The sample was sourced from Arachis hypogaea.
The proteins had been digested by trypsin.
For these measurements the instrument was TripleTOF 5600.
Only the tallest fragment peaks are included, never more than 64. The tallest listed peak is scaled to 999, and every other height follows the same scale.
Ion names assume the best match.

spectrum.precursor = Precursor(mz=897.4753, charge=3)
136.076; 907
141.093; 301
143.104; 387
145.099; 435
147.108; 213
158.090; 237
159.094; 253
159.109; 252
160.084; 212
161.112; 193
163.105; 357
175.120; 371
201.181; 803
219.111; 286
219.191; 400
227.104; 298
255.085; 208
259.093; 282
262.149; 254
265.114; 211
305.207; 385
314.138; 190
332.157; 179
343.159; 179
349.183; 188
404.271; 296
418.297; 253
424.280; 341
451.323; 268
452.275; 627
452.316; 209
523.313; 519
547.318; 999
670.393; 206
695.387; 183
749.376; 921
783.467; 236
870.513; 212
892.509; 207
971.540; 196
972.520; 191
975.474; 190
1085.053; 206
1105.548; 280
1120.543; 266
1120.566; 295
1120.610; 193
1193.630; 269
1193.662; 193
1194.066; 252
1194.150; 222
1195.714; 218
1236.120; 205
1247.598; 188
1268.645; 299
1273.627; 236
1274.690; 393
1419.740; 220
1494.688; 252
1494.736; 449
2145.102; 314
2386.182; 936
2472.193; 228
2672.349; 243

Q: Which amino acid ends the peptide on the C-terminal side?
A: Arginine (R).

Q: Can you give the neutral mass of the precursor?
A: 2689.404 Da, from (m/z − 1.00728) × 3.

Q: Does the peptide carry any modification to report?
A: Yes, an iTRAQ 8-plex tag on the N-terminus.

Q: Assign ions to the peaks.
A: y_1 +R = 175.12, y_2 +S = 262.15, y_3 +S = 349.18, y_5 +VV = 547.32, y_7 +SD = 749.38, y_10 +LQD = 1105.55, y_13 +PEY = 1494.69, b_1 +[+304.2054]-F = 452.28, b_2 +A = 523.31, b_3 +F = 670.39, b_4 +L = 783.47, b_5 +S = 870.51, b_14²⁺ = 971.54, y_1-NH3 = 158.09, y_3-NH3 = 332.16, a_1 = 424.28, immonium Y = 136.08

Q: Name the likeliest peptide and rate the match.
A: [+304.2054]-FAFLSLGRPEYLQDSDVVSSR
Certainty: 99%
Other possibilities: none found

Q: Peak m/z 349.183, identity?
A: The signal at m/z 349.183 corresponds to y_3, namely the last 3 residues (SSR), charge 1+.

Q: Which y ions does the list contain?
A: y1, y2, y3, y5, y7, y10 and y13.

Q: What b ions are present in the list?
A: b1, b2, b3, b4, b5 and b14.